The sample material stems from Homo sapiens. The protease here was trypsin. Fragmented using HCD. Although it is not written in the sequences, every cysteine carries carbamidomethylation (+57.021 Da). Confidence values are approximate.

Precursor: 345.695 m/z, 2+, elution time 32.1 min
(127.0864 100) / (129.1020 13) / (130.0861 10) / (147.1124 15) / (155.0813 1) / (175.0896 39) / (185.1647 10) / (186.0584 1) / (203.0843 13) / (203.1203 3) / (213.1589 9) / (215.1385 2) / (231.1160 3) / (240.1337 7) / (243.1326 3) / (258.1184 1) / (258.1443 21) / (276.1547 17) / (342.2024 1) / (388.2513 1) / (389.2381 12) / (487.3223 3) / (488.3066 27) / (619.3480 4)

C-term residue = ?
K (lysine).

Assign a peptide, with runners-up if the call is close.
- AMVLQ(deam)K: very high

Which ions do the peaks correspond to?
y1-H2O+ 129.1020, y1-NH3+ 130.0861, y1+ 147.1124, a2+ 175.0896, int VL-CO 185.1647, b2+ 203.0843, int MV-CO 203.1203, int VL 213.1589, int LQ(deam)-CO 215.1385, int MV 231.1160, int LQ(deam) 243.1326, y2-H2O+ 258.1443, y2+ 276.1547, int VLQ(deam) 342.2024, y3+ 389.2381, y4+ 488.3066, y5+ 619.3480

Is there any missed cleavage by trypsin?
No missed sites.

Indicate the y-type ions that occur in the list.
y1, y2, y3, y4 and y5.

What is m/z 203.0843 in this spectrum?
The ion at m/z 203.0843 is b2+, corresponding to the first 2 residues (AM), charge 1+.